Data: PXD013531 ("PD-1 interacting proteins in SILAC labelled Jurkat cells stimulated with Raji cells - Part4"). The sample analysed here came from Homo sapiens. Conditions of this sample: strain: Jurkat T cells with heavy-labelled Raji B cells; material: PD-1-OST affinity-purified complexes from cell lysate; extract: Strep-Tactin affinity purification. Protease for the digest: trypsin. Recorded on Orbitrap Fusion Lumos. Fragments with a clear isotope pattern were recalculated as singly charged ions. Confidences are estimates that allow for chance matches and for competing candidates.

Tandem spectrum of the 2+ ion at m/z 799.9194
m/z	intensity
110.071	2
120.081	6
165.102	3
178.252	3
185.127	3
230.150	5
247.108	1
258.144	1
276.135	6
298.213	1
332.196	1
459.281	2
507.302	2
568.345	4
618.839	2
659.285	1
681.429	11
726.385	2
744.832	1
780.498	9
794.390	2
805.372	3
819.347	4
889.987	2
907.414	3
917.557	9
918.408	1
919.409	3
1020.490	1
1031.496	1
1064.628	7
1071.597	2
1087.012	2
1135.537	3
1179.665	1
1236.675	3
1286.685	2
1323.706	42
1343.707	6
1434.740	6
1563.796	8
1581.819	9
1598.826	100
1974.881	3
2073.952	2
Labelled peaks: [(110.071, "imm. H"), (120.081, "imm. F"), (185.127, "y1"), (276.135, "b2"), (298.213, "y2"), (459.281, "y8²⁺"), (568.345, "y5"), (618.839, "y11²⁺"), (681.429, "y6"), (726.385, "y13²⁺"), (780.498, "y7"), (819.347, "b7"), (917.557, "y8"), (918.408, "b8"), (1031.496, "b9"), (1064.628, "y9"), (1236.675, "y11"), (1323.706, "y12"), (1434.740, "y13-NH3"), (1598.826, "precursor")]
Sequence: FQSGDFHVINGVLR[Label:13C(6)15N(4)] [almost certain, 99%]
Monoisotopic mass: 1597.8240 Da | Error: +0.1 ppm | Explained intensity: 75% | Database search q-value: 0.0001 | Protein's organism: Homo sapiens | Order taken from the database: G4-D5, N10-V12